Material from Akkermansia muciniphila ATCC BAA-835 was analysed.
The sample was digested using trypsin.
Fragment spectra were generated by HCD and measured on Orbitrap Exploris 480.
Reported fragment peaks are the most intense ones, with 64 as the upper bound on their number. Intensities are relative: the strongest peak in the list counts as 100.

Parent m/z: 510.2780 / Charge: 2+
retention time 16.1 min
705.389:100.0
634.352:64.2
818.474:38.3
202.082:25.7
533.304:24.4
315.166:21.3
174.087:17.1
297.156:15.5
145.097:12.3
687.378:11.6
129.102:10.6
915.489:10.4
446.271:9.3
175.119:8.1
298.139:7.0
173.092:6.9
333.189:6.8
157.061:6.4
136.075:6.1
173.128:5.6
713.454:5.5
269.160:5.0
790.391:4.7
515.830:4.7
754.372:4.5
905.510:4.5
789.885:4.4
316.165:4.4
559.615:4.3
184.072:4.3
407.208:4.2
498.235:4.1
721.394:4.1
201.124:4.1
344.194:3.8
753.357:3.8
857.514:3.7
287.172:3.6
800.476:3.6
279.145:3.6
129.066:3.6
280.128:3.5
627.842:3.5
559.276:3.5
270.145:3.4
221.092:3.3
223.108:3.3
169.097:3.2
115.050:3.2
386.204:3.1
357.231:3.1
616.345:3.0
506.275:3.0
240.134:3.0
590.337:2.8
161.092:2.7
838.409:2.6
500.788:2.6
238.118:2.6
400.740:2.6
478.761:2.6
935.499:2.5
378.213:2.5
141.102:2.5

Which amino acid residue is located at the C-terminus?
Residue: arginine (R).

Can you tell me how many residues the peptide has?
Residues: 10.

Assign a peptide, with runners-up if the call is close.
NSLATSISAR (confidence 99%)

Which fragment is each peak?
175.119 = y1, 333.189 = y3, 446.271 = y4, 533.304 = y5, 634.352 = y6, 705.389 = y7, 818.474 = y8, 905.510 = y9, 202.082 = b2, 315.166 = b3, 386.204 = b4, 316.165 = y3-NH3, 616.345 = y6-H2O, 344.194 = y7-H2O++, 184.072 = b2-H2O, 297.156 = b3-H2O, 298.139 = b3-NH3, 174.087 = a2, 287.172 = a3, 145.097 = internal AT-CO, 173.092 = internal AT, 173.128 = internal SL-CO, 201.124 = internal SL

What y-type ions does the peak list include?
y1, y3, y4, y5, y6, y7, y8 and y9.

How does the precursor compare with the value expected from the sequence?
From the calculated m/z, 510.2776, an error of +0.7 ppm follows.

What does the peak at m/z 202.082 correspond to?
m/z 202.082 corresponds to b2, i.e. the first 2 residues (NS), charge 1+.